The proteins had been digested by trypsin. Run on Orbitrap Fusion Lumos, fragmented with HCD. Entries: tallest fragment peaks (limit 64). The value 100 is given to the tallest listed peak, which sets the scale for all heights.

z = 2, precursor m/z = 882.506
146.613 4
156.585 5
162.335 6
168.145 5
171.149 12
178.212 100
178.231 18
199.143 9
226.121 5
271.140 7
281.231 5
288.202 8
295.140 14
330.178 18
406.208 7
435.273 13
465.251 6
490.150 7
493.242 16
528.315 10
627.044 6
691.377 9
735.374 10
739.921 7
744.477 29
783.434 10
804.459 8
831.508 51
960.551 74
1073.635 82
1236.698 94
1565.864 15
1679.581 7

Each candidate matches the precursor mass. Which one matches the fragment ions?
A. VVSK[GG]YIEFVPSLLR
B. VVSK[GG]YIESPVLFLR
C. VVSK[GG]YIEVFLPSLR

B, that is, VVSK[GG]YIESPVLFLR. The b and y ion matches total 12 for A, 14 for B and 12 for C.

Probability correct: 99%
Peak assignments: [(171.149, "a_2+"), (199.143, "b_2+"), (288.202, "y_2+"), (330.178, "int SK[GG]"), (406.208, "int K[GG]Y"), (435.273, "y_3+"), (493.242, "int SK[GG]Y"), (528.315, "b_4+"), (691.377, "b_5+"), (739.921, "y_11++"), (744.477, "y_6+"), (783.434, "y_12++"), (804.459, "b_6+"), (831.508, "y_7+"), (960.551, "y_8+"), (1073.635, "y_9+"), (1236.698, "y_10+"), (1565.864, "y_12+")]